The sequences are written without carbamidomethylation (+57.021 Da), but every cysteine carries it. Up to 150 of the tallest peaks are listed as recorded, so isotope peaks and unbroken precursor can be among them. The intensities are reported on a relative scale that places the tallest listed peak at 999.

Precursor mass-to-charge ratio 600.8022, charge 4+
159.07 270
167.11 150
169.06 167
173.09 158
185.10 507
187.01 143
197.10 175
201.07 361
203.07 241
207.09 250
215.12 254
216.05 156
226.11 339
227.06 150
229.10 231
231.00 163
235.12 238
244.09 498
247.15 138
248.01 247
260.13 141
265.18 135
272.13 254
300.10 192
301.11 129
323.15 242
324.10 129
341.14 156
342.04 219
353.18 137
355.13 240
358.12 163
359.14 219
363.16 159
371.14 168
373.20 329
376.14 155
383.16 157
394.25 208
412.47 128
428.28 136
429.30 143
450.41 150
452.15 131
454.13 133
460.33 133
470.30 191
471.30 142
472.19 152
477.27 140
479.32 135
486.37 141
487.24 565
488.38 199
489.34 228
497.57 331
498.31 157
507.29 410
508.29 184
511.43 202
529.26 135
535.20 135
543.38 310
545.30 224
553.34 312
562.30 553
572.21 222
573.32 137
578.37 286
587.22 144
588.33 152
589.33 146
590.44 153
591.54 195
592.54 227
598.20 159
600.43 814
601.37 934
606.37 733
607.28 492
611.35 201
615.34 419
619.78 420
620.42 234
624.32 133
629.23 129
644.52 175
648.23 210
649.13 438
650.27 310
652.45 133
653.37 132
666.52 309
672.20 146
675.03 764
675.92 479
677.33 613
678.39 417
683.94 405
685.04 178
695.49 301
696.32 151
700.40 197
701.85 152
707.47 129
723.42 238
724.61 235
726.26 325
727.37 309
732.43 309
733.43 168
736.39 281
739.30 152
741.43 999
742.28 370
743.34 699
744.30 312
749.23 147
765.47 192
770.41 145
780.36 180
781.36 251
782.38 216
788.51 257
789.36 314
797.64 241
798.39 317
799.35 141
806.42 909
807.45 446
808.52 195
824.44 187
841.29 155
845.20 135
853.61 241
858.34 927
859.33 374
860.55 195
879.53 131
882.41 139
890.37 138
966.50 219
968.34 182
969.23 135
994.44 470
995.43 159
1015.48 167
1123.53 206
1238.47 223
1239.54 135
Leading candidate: K(+8.01)QELVAELDQDEK(+8.01)DQQNTSR(+10.01)
Chance of being right: 99%
Runners-up: none found
PTMs: a heavy SILAC label on K1, a heavy SILAC label on K13 and a heavy SILAC label on R20; Elemental formula: C78[13C]18H160N22[15N]8O40; Bond coverage: 18 of 19; From protein: Mitogen-activated protein kinase kinase kinase 7 (MAP3K7, O43318)
Interpreted peaks: {"741.43": "y12++", "858.34": "y7", "806.42": "b7", "606.37": "b5", "743.34": "y6", "677.33": "b6", "487.24": "y4", "562.30": "y9++", "185.10": "y1", "244.09": "y4++", "994.44": "y8", "807.45": "b7 isotope", "619.78": "y10++", "615.34": "y5", "507.29": "b4", "683.94": "y11++", "859.33": "y7 isotope", "373.20": "y3", "744.30": "y6 isotope", "272.13": "y2", "355.13": "y3-H2O", "1238.47": "y10", "394.25": "b3", "1123.53": "y9", "488.38": "y4 isotope", "508.29": "b4 isotope", "995.43": "y8 isotope", "376.14": "b3-H2O", "588.33": "b5-H2O", "167.11": "y1-H2O", "247.15": "b2-H2O", "265.18": "b2", "1239.54": "y10 isotope"}

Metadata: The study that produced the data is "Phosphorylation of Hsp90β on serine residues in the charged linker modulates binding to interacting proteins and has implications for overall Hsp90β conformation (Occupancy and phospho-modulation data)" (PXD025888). organism=Homo sapiens. Note that the instrument was Orbitrap Fusion. Fragment m/z values are accurate only to about 0.5.